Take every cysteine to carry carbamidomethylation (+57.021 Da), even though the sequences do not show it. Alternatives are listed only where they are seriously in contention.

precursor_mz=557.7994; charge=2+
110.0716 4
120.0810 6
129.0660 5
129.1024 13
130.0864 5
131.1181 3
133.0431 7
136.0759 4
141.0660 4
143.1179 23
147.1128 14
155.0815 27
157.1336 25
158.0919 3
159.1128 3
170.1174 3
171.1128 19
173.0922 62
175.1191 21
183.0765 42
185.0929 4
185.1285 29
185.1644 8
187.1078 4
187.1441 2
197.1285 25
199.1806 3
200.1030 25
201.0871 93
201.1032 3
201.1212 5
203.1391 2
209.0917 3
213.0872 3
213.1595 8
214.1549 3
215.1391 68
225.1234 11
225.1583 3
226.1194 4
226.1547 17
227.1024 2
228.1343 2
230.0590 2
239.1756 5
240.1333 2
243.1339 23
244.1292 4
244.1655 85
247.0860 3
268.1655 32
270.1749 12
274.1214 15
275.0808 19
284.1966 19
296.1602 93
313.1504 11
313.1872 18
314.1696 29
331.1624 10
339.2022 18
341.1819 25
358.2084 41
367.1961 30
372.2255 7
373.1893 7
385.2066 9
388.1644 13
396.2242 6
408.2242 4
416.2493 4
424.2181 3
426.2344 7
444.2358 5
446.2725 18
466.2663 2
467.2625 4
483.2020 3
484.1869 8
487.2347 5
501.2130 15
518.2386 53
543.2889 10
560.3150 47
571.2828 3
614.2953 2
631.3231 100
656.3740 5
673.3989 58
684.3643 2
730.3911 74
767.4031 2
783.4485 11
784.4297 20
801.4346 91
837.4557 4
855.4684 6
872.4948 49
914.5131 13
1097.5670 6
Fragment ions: 147.1128 y1 | 244.1655 y2 | 358.2084 y3 | 518.2386 y4 | 631.3231 y5 | 730.3911 y6 | 801.4346 y7 | 914.5131 y8 | 201.0871 b2 | 314.1696 b3 | 385.2066 b4 | 129.1024 y1-H2O | 130.0864 y1-NH3 | 226.1547 y2-H2O | 341.1819 y3-NH3 | 501.2130 y4-NH3 | 614.2953 y5-NH3 | 183.0765 b2-H2O | 296.1602 b3-H2O | 367.1961 b4-H2O | 466.2663 b5-H2O | 173.0922 a2 | 143.1179 AV-CO internal | 157.1336 AL-CO internal | 171.1128 AV internal | 185.1285 AL internal | 185.1644 VL-CO internal | 213.1595 VL internal | 247.0860 CN-CO internal | 274.1214 LC internal | 275.0808 CN internal | 284.1966 LAV internal | 373.1893 VLC internal | 388.1644 LCN internal | 487.2347 VLCN internal | 133.0431 C(cam) immonium
Sequence: EALAVLCNPK
Estimated confidence: 99%
Other contenders: none found
Modified residues: only the fixed ones
Formula: C48H83N13O15S
Theoretical neutral mass: 1113.5852 Da
Error: -0.9 ppm
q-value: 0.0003
Order not shown by the fragments: E1-A2

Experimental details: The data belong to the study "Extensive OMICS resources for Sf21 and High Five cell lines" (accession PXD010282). The study covers Spodoptera frugiperda and Trichoplusia ni. Digestion: trypsin. These are deconvoluted peaks, so an ion of higher charge, the precursor included, can appear at its 1+ m/z.